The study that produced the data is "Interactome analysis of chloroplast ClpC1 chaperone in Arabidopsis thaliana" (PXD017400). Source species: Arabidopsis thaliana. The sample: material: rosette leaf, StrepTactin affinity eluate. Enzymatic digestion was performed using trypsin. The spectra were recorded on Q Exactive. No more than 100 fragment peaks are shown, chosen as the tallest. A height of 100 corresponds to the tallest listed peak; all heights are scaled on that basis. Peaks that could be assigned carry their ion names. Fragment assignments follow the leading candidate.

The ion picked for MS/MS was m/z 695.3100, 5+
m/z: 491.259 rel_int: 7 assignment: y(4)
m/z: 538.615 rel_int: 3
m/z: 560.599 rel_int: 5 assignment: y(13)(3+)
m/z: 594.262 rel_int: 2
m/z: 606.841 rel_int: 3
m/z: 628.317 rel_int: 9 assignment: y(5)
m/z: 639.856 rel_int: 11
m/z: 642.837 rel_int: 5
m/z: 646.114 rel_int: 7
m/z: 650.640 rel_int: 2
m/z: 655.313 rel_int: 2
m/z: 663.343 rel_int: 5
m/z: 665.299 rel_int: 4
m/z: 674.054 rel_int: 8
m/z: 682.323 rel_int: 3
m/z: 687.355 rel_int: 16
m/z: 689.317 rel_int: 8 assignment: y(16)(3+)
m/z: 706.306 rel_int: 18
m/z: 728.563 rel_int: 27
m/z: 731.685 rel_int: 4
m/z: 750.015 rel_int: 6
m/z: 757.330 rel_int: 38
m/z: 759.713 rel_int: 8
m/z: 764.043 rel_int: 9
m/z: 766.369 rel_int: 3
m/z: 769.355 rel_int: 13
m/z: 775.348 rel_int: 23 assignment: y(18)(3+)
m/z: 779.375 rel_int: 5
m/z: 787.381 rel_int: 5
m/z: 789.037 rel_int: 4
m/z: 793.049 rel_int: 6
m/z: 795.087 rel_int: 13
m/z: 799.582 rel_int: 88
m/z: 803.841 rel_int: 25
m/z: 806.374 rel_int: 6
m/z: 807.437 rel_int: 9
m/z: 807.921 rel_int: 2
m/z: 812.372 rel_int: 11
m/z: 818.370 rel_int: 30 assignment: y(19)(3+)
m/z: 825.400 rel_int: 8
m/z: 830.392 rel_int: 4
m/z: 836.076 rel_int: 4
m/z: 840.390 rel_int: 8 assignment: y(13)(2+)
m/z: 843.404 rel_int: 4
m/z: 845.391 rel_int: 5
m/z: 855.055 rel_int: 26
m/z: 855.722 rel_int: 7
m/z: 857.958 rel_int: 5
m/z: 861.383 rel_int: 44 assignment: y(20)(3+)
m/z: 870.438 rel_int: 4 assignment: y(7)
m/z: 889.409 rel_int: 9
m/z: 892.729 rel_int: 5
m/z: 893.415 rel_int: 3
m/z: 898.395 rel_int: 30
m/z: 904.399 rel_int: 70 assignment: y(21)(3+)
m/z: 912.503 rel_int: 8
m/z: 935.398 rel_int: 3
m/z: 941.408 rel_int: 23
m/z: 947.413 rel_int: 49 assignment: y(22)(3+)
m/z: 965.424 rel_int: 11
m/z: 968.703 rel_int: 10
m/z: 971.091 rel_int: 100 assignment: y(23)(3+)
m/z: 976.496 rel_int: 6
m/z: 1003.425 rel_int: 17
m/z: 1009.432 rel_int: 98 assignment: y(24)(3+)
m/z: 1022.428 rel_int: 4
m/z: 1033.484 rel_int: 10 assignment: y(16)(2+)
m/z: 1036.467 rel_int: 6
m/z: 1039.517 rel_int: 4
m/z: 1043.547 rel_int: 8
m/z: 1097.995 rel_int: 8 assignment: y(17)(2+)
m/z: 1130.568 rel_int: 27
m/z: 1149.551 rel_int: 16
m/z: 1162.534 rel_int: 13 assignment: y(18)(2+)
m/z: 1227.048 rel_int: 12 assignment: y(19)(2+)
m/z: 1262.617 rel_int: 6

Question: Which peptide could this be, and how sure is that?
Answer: FLWDAEEEEEEEKEERHEEELEHQTSR
Estimated confidence: very high